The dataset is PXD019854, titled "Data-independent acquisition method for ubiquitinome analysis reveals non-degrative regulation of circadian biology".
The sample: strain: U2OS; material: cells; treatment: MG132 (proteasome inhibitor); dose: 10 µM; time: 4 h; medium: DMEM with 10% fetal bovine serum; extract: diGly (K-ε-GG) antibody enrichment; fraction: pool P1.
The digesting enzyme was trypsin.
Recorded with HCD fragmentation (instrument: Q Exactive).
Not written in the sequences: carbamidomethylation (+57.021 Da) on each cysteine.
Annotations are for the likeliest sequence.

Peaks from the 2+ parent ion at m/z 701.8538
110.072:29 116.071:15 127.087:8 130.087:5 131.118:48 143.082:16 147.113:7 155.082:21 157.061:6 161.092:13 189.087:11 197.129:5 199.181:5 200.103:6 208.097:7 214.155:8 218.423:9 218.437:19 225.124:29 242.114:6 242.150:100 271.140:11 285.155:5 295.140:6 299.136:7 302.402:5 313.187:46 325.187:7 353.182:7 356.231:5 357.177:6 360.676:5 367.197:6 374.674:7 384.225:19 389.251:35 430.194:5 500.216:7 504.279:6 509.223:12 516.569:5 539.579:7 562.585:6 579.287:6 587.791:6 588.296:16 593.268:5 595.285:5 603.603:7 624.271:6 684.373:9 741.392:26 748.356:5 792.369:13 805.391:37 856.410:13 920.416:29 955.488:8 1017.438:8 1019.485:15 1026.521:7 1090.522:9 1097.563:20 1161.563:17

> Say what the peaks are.
int GP-CO 127.087, y1-NH3 130.087, int AA 143.082, y1 147.113, int GP 155.082, int QA 200.103, a2 214.155, b2-NH3 225.124, b2 242.150, int QAA 271.140, b3 313.187, a4 356.231, int AAVD 357.177, b4-NH3 367.197, b4 384.225, y2 389.251, y3 504.279, y5-CH4SO 684.373, y6-CH4SO 741.392, y6 805.391, y7 920.416, y8-CH4SO 955.488, y8 1019.485, y9-CH4SO 1026.521, y9 1090.522, y10-CH4SO 1097.563, y10 1161.563

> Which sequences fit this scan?
  LQAAVDGPM[+15.9949]DK[+114.0429]K - 98%

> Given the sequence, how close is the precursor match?
Since the calculated m/z is 701.8534, the error works out to +0.6 ppm.

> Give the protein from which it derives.
B-cell receptor-associated protein 31 (BCAP31, P51572), residues 233 to 244.

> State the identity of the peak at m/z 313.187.
m/z: 313.187 | Ion: b3 | Description: the first 3 residues (LQA), charge 1+